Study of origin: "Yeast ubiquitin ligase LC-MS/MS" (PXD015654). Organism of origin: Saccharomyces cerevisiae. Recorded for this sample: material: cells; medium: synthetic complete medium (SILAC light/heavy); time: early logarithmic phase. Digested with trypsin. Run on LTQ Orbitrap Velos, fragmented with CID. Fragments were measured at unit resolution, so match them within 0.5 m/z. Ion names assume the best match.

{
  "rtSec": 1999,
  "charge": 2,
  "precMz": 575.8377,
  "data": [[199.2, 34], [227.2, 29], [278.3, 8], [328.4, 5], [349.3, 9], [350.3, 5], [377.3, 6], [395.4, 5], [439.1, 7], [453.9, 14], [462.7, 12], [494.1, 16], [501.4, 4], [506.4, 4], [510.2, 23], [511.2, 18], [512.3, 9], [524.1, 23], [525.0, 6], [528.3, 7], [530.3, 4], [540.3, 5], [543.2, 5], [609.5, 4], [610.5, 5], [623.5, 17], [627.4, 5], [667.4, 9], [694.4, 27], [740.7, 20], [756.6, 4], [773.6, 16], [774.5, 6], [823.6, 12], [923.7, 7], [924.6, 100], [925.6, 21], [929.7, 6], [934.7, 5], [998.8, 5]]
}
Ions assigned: y8 at 924.6, a2 at 199.2, b2 at 227.2, y6 at 694.4, b5-H2O or y9-H2O^2+ at 510.2, y4 at 524.1, y8 iso1 at 925.6, y5 at 623.5, y8-H2O^2+ at 453.9, y8^2+ at 462.7, y7 at 823.6, b4-H2O at 439.1, b5 at 528.3, y4 iso1 at 525.0, y3-H2O at 377.3, y3 at 395.4, b9 at 998.8, b3 at 328.4, b6 at 627.4, b7 at 756.6, b6-H2O at 609.5, y4-H2O at 506.4
Peptide call: IITEAVEIEK(+6) (very strong, 99%)
Matched intensity: 71%
Backbone bonds with an ion: 7 of 9
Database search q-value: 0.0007
Order taken from the database: I8-E9